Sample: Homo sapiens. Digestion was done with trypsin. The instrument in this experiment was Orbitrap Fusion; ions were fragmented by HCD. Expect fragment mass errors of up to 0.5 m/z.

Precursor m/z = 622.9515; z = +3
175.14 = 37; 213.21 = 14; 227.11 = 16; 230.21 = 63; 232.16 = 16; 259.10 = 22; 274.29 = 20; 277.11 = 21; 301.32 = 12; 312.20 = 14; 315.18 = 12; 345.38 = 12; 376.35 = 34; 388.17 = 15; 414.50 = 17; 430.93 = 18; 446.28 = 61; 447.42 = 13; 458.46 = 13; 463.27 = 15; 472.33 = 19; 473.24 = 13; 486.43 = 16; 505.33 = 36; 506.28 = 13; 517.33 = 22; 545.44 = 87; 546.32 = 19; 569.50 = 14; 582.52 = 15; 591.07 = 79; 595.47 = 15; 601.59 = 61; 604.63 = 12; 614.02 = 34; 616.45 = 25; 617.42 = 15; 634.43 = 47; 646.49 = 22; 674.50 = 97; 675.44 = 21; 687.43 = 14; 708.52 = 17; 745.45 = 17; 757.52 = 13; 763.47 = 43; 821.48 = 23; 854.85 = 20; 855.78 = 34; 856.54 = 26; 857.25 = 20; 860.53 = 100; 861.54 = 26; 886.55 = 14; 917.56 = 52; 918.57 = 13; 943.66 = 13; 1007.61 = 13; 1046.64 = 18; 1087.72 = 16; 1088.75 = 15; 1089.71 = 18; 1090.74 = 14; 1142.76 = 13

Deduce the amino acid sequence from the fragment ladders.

The precursor appears at m/z 622.9515 with charge 3+; its neutral mass is 1865.833 Da.

y series, C-terminal end first, starting from the mass of water plus a proton (19.018):
y1 175.14: +156.12 = R
y2 232.16: +57.02 = G
y3 345.38: +113.22 = L/I
y4 505.33: +159.95 = C(+57.02)
y5 634.43: +129.10 = E
y6 763.47: +129.04 = E
y7 860.53: +97.06 = P
y8 917.56: +57.03 = G
y9 1046.64: +129.08 = E
Gap from the last y ion to MH+: 820.20 = residues not identified by this step

Beginning at a proton (1.007), read the b ions from the N-terminus:
b2 446.28: +445.27 = possibly D + T, or E + S, after taking off the terminal +229.16
b3 545.44: +99.16 = V
b4 674.50: +129.06 = E
b5 821.48: +146.98 = a mass that would fit F, or M(+15.99)
b? 1007.61: +186.13 = possibly W, or A + D, or E + G, or S + V

Sequence with mass gaps: {445.27}VE{146.98}EGPEEC[Carbamidomethyl]LGR. L is written for L/I.

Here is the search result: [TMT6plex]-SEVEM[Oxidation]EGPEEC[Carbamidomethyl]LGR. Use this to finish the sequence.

445.27 = [TMT6plex]-SE (calculated 445.238)
146.98 = M[Oxidation] (calculated 147.035)
The peptide's calculated mass is 1865.834 Da.

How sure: 99%
Ion assignments: 175.14: y1; 232.16: y2; 345.38: y3; 430.93: y7^2; 446.28: b2; 447.42: b2 13C; 505.33: y4; 506.28: y4 13C; 545.44: b3; 546.32: b3 13C; 616.45: y5-H2O; 634.43: y5; 646.49: a4; 674.50: b4; 675.44: b4 13C; 745.45: y6-H2O; 763.47: y6; 821.48: b5; 860.53: y7; 861.54: y7 13C; 917.56: y8; 918.57: y8 13C; 1007.61: b7; 1046.64: y9